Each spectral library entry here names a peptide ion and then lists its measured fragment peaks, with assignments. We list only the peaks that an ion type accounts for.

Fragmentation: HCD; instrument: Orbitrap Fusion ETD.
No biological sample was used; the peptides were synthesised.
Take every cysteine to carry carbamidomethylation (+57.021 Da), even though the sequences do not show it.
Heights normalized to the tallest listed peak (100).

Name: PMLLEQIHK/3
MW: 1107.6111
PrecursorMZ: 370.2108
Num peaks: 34
101.071 12 Q immonium
102.055 33 E immonium
104.053 15 M immonium
110.071 80 H immonium
129.102 34 y1-H2O
130.086 22 y1-NH3
147.113 33 y1
199.180 32 internal LL-CO
201.105 53 a2
217.137 60 internal ML-CO
223.155 5 internal IH-CO
227.175 6 internal LL
229.100 88 b2
245.130 21 internal ML
251.150 22 internal IH
254.647 4 y4-NH3 2+
258.109 4 internal EQ
266.161 35 y2-H2O
267.147 4 y2-NH3
284.171 58 y2
318.676 4 y5-H2O 2+
342.184 100 b3
356.217 4 internal LLE
397.254 16 y3
427.272 15 a4
440.766 12 y7 2+
455.267 15 b4
508.291 26 y4-NH3
525.312 5 y4
636.344 20 y5-H2O
637.330 4 y5-NH3
654.355 37 y5
767.439 43 y6
768.430 5 y6 isotope
How sure: 99%

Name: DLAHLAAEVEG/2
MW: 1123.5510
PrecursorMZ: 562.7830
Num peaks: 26
102.055 25 E immonium
110.071 8 H immonium
185.128 2 internal LA
187.071 65 y2-H2O
201.087 2 internal AE
201.123 11 a2
205.082 10 y2
211.107 2 b2-H2O
229.118 15 b2
251.151 1 internal HL
304.150 4 y3
322.186 2 internal LAH
346.690 2 b7 2+
409.222 3 a4
411.211 8 b8 2+
437.214 15 b4
522.296 4 a5
550.298 22 b5
621.335 25 b6
664.374 2 a7
692.371 27 b7
793.419 7 a8
821.414 100 b8
892.486 4 a9
902.479 3 b9-H2O
920.483 36 b9
How sure: 99%

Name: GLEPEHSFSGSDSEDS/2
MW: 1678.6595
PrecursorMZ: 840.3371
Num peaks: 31
102.055 39 E immonium
106.050 19 y1
110.071 8 H immonium
143.118 100 a2
171.113 82 b2
199.071 18 internal SE-H2O
203.066 39 y2-H2O
217.082 27 internal SE
221.077 47 y2
227.067 8 internal ED-H2O
227.102 5 internal EP
245.077 8 internal ED
300.155 11 b3
332.105 34 y3-H2O
347.120 8 internal SGSD
364.161 5 internal PEH
419.141 8 y4-H2O
447.132 7 internal DSED
451.191 6 internal PEHS
635.313 6 a6
663.308 8 b6
665.777 10 b13 2+
678.217 6 y7-H2O
750.346 17 b7
897.404 24 b8
984.432 10 b9
1128.502 19 b11
1243.527 29 b12
1330.533 9 b13
1380.518 23 y13
1459.607 9 b14
How sure: 99%

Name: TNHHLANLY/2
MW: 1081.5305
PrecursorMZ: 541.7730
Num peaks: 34
110.071 8 H immonium
136.076 26 Y immonium
182.081 21 y1
200.140 10 internal NL-CO
216.098 4 b2
228.134 6 internal NL
251.150 2 internal HL
295.164 15 y2
299.171 4 internal LAN
302.154 4 b5 2+
337.672 9 b6 2+
353.156 5 b3
385.686 2 b7-H2O 2+
386.181 10 b7-NH3 2+
394.693 100 b7 2+
436.229 2 internal HLAN
442.228 5 b8-H2O 2+
442.723 11 b8-NH3 2+
451.235 38 b8 2+
462.224 4 a4
490.217 12 b4
532.770 2 p-H2O 2+
533.256 12 p-NH3 2+
575.307 2 a5
603.297 16 b5
646.341 2 a6
656.323 2 b6-H2O
674.336 18 b6
760.381 5 a7
770.372 2 b7-H2O
771.359 6 b7-NH3
788.379 51 b7
873.466 2 a8
901.459 15 b8
How sure: 99%

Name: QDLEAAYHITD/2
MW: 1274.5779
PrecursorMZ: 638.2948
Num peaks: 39
101.071 26 a1
102.055 26 E immonium
110.071 88 H immonium
136.075 30 Y immonium
201.123 16 internal DL-CO
215.138 23 internal IT
216.098 20 a2
226.082 28 b2-H2O
227.066 21 b2-NH3
229.117 21 internal DL
235.090 30 y2
243.133 27 internal LE
244.092 64 b2
251.149 29 internal HI
301.128 21 internal YH
340.149 49 b3-NH3
357.177 27 b3
372.167 31 internal AYH
414.211 21 internal YHI
443.200 40 internal AAYH
455.705 100 b8-H2O 2+
464.711 16 b8 2+
468.211 19 b4-H2O
469.191 29 b4-NH3
485.238 63 y4
512.245 36 b9-H2O 2+
540.229 16 b5-NH3
562.770 23 b10-H2O 2+
610.275 24 b6-H2O
629.291 70 p-H2O 2+
648.296 37 y5
719.330 40 y6
773.342 58 b7-H2O
774.333 19 b7-NH3
790.369 72 y7
901.403 18 y8-H2O
910.401 25 b8-H2O
919.409 31 y8
1032.494 27 y9
How sure: 99%